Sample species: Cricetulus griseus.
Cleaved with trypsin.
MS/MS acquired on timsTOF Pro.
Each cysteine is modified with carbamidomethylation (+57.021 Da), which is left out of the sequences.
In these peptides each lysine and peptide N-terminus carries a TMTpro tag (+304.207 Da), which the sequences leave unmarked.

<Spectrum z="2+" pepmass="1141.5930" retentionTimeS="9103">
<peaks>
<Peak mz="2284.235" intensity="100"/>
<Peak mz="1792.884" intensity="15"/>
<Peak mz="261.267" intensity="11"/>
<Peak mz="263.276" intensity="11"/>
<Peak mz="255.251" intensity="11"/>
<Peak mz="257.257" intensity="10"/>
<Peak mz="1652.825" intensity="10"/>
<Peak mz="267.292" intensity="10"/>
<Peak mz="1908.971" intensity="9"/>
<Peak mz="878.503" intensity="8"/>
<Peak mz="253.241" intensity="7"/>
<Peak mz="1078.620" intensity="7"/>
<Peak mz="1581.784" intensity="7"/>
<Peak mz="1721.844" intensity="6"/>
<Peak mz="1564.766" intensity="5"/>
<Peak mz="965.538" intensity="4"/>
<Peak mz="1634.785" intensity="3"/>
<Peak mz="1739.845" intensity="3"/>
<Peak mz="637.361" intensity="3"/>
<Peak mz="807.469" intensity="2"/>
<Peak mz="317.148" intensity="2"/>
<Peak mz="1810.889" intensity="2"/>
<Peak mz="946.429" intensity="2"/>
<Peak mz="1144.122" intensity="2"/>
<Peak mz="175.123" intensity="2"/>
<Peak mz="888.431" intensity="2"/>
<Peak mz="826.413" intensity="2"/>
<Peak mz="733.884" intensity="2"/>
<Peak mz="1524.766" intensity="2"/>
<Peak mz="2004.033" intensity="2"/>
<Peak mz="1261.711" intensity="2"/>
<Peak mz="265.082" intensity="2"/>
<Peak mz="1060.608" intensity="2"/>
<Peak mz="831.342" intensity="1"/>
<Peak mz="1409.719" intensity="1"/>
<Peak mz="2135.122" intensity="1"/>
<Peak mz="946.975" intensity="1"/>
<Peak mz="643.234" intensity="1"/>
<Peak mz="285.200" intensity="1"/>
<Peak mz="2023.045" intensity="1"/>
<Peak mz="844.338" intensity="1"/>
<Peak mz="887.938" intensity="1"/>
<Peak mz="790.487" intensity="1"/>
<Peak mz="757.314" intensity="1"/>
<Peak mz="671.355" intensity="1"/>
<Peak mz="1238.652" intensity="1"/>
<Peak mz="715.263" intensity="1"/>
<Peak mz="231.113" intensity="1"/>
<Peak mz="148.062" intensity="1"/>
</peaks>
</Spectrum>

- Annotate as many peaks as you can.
  148.06  y(1)+ +E
1792.88  y(19)+
637.36  b(3)+ +GQF
807.47  b(5)+ +GL
878.50  b(6)+ +A
965.54  b(7)+ +S
1078.62  b(8)+ +I
1238.65  b(9)+ +C
1409.72  b(11)+ +NG
1908.97  b(18)+
2135.12  b(20)+ +LI
1060.61  b(8)-H2O+
1634.79  b(15)-NH3+
1721.84  b(16)-NH3+
2004.03  b(19)-H2O+

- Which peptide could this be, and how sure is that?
  GQFGLASICNGGGGASAVLIE (confidence 0.99)